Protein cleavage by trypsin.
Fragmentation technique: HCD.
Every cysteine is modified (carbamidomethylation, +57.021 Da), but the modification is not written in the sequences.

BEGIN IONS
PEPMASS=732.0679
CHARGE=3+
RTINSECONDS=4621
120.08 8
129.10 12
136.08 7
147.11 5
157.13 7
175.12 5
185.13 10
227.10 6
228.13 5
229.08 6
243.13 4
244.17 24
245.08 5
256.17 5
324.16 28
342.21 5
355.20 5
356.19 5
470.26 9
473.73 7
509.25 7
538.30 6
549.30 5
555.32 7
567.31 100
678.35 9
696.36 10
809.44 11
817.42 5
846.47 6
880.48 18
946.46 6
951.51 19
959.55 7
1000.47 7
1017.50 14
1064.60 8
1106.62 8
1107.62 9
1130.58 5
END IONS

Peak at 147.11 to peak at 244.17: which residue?
They sit 97.06 apart, and that matches proline (P) (residue mass 97.05).

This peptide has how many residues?
Peptide length = 20 residues.

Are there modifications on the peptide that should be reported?
Yes (carbamylation on the N-terminus).

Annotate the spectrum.
mz,ion
147.11,y1
244.17,y2
470.26,y4
567.31,y5
696.36,y6
809.44,y7
880.48,y8
951.51,y9
1064.60,y10
342.21,b3
555.32,b5
817.42,b7
946.46,b8
473.73,b8^2
1017.50,b9
509.25,b9^2
1130.58,b10
129.10,y1-18
355.20,y3-18
549.30,y5-18
678.35,y6-18
538.30,b5-17
1000.47,b9-17
157.13,int AI-28
185.13,int AI
227.10,int EP
243.13,int LE
245.08,int DE
256.17,int LAA
324.16,int EPP
120.08,immonium F

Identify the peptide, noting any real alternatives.
- [+43.0058]-GLKNVFDEAILAALEPPEPK [99%]

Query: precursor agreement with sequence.
We calculate m/z 732.0633, so the error is +6.3 ppm.

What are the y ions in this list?
y1, y2, y4, y5, y6, y7, y8, y9 and y10.

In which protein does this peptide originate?
Cell division control protein 42 homolog (CDC42, P60953), residues 164 to 183.

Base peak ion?
The peak at m/z 567.31 is assigned to y5, which represents the last 5 residues (PPEPK), charge 1+.